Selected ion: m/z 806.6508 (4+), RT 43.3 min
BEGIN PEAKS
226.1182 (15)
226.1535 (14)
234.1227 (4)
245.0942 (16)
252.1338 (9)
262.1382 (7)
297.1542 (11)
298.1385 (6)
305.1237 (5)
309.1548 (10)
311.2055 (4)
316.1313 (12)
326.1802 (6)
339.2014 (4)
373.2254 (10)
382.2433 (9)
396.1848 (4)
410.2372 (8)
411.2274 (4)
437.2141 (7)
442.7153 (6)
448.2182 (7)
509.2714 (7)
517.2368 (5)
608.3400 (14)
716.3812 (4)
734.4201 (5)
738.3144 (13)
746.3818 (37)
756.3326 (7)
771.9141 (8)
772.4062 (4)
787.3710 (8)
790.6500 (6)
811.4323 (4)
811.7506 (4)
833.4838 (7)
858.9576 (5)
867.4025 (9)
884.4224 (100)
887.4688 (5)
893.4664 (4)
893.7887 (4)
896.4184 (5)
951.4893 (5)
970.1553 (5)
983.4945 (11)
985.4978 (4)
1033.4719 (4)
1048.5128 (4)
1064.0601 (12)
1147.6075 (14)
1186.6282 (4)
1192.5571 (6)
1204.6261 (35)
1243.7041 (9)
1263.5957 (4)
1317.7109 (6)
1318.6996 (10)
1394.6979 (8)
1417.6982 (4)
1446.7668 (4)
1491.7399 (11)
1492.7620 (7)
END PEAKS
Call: M[+15.9949]PAGSSSGTPAHPEALPKPPNSLVPPNQWDK
Reliability: 0.90
Modified residues: oxidation on M1 | Precursor mass error: -0.8 ppm | Matched intensity: 61% | Cleavages seen: 12 of 30 | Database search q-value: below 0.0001 | Residues whose order the peaks leave open: M1-P2, G4-T9, P10-H12, P13-L16, P17-K18, P20-L23, P26-Q28, D30-K31
Fragment annotation:
BEGIN PEAKS
226.1182 (15) int. PAG
226.1535 (14) int. PK
234.1227 (4) ?
245.0942 (16) b2
252.1338 (9) b3-CH4SO
262.1382 (7) y2
297.1542 (11) ?
298.1385 (6) int. PEA
305.1237 (5) ?
309.1548 (10) b4-CH4SO
311.2055 (4) ?
316.1313 (12) b3
326.1802 (6) ?
339.2014 (4) ?
373.2254 (10) ?
382.2433 (9) ?
396.1848 (4) b5-CH4SO
410.2372 (8) ?
411.2274 (4) ?
437.2141 (7) int. PPNQ
442.7153 (6) y7^2
448.2182 (7) y3
509.2714 (7) int. PPNSL
517.2368 (5) ?
608.3400 (14) int. PPNSLV
716.3812 (4) ?
734.4201 (5) ?
738.3144 (13) int. PPNQWD
746.3818 (37) y13^2
756.3326 (7) ?
771.9141 (8) ?
772.4062 (4) ?
787.3710 (8) y6
790.6500 (6) precursor-CH4SO^4
811.4323 (4) y22^3
811.7506 (4) ?
833.4838 (7) ?
858.9576 (5) y15^2
867.4025 (9) y7-NH3
884.4224 (100) y7
887.4688 (5) ?
893.4664 (4) ?
893.7887 (4) ?
896.4184 (5) ?
951.4893 (5) ?
970.1553 (5) y28^3
983.4945 (11) y8
985.4978 (4) ?
1033.4719 (4) b12-CH4SO
1048.5128 (4) ?
1064.0601 (12) y19^2
1147.6075 (14) ?
1186.6282 (4) ?
1192.5571 (6) ?
1204.6261 (35) ?
1243.7041 (9) ?
1263.5957 (4) ?
1317.7109 (6) ?
1318.6996 (10) ?
1394.6979 (8) y12
1417.6982 (4) y27-NH3^2
1446.7668 (4) ?
1491.7399 (11) y13
1492.7620 (7) ?
END PEAKS

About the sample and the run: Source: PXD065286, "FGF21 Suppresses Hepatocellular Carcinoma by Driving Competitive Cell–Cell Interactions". The sample comes from Canis lupus familiaris. Sample details: strain: MDCK; material: cells; genotype: FLAG-tagged ASK1 stable expression with tetracycline-inducible Scrib shRNA; extract: biotin switch, anti-FLAG immunoprecipitation of ASK1, trypsin digest. Digestion enzyme: trypsin. MS used: Q Exactive.